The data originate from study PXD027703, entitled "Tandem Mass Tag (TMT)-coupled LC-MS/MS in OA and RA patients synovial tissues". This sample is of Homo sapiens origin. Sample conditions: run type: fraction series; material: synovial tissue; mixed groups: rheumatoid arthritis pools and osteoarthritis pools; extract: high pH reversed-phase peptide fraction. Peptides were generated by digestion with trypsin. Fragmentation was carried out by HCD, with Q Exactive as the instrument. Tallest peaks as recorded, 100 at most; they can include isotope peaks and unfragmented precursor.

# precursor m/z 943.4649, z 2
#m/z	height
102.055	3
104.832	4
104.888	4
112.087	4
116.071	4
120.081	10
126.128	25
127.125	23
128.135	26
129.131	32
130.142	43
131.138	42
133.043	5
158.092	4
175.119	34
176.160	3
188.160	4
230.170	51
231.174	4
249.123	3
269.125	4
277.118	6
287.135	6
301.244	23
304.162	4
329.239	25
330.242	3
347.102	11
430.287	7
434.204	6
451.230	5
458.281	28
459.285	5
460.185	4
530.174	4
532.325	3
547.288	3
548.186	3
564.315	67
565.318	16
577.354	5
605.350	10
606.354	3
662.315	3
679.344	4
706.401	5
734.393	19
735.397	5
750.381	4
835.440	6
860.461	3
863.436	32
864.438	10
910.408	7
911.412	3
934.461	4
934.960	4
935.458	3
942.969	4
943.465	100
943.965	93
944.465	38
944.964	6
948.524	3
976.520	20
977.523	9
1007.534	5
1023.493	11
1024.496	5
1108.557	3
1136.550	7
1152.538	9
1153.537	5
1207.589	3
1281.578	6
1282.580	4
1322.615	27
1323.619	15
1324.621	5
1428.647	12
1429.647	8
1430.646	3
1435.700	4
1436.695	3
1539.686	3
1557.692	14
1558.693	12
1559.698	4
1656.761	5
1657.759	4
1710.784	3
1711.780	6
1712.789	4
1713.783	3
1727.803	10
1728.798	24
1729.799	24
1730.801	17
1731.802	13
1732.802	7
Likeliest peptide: (tmt)-VEFEELC(cam)ADLFER
Certainty: 0.99
Modified residues: a TMT 6/10/11-plex tag on the N-terminus and carbamidomethylation on C7; Calculated mass: 1884.9131 Da; Matched intensity: 87%; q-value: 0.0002; Protein: Hypoxia up-regulated protein 1 (HYOU1, Q9Y4L1); Protein's organism: Homo sapiens; Neutral mass: 1884.915 Da; Residues whose order the peaks leave open: none
Fragment matches:
* 102.055 = imm. E
* 112.087 = imm. R-NH3
* 120.081 = imm. F
* 126.128 = tag reporter
* 127.125 = tag reporter
* 128.135 = tag reporter
* 129.131 = tag reporter
* 130.142 = tag reporter
* 131.138 = tag reporter
* 133.043 = imm. C(cam)
* 158.092 = y1-NH3
* 175.119 = y1
* 230.170 = tag ion
* 231.174 = tag ion M+1
* 249.123 = EF-CO internal
* 277.118 = EF internal
* 287.135 = y2-NH3
* 301.244 = a1
* 304.162 = y2
* 329.239 = b1
* 330.242 = b1 M+1
* 347.102 = C(cam)AD internal
* 430.287 = a2
* 434.204 = y3-NH3
* 451.230 = y3
* 458.281 = b2
* 459.285 = b2 M+1
* 460.185 = LC(cam)AD internal
* 547.288 = y4-NH3
* 564.315 = y4
* 565.318 = y4 M+1
* 577.354 = a3
* 605.350 = b3
* 606.354 = b3 M+1
* 662.315 = y5-NH3
* 679.344 = y5
* 706.401 = a4
* 734.393 = b4
* 735.397 = b4 M+1
* 750.381 = y6
* 835.440 = a5
* 863.436 = b5
* 864.438 = b5 M+1
* 910.408 = y7
* 911.412 = y7 M+1
* 934.461 = prec-H2O 2+
* 934.960 = prec-H2O 2+ M+1
* 935.458 = prec-H2O 2+ M+2
* 943.465 = prec 2+
* 943.965 = prec 2+ M+1
* 944.465 = prec 2+ M+2
* 944.964 = prec 2+ M+3
* 948.524 = a6
* 976.520 = b6
* 977.523 = b6 M+1
* 1023.493 = y8
* 1024.496 = y8 M+1
* 1108.557 = a7
* 1136.550 = b7
* 1152.538 = y9
* 1153.537 = y9 M+1
* 1207.589 = b8
* 1281.578 = y10
* 1282.580 = y10 M+1
* 1322.615 = b9
* 1323.619 = b9 M+1
* 1324.621 = b9 M+2
* 1428.647 = y11
* 1429.647 = y11 M+1
* 1430.646 = y11 M+2
* 1435.700 = b10
* 1436.695 = b10 M+1
* 1539.686 = y12-H2O
* 1557.692 = y12
* 1558.693 = y12 M+1
* 1559.698 = y12 M+2